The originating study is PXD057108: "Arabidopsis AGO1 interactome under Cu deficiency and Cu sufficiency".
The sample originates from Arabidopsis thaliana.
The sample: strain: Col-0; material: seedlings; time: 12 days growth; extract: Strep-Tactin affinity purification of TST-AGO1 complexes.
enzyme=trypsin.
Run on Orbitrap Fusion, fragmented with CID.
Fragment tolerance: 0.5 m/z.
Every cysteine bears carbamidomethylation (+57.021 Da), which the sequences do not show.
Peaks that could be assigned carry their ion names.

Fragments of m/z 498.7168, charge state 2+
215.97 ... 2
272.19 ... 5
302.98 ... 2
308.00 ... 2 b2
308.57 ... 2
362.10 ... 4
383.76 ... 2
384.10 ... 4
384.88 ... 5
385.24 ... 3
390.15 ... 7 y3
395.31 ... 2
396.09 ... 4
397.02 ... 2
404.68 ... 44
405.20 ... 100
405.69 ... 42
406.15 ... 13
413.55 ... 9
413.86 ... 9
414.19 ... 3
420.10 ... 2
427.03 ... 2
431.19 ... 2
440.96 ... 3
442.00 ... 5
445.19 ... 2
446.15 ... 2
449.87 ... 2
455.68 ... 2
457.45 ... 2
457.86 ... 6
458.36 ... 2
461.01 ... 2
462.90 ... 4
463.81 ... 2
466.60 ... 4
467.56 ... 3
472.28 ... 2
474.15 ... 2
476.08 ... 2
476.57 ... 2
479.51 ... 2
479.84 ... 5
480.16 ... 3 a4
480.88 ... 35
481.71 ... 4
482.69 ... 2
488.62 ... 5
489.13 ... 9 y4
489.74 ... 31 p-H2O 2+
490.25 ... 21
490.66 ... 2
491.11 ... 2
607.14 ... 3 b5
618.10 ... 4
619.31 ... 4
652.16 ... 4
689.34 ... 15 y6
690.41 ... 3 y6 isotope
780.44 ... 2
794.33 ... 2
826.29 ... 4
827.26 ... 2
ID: CM(ox)AEVSQR (0.90)
Modifications: oxidation on M2
Chemical formula: C37H65N13O15S2
Precursor mass error: +2.6 ppm
Intensity explained: 15%
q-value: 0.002
Measured neutral mass: 995.419 Da
Order taken from the database: C1-M2, A3-E4, S6-R8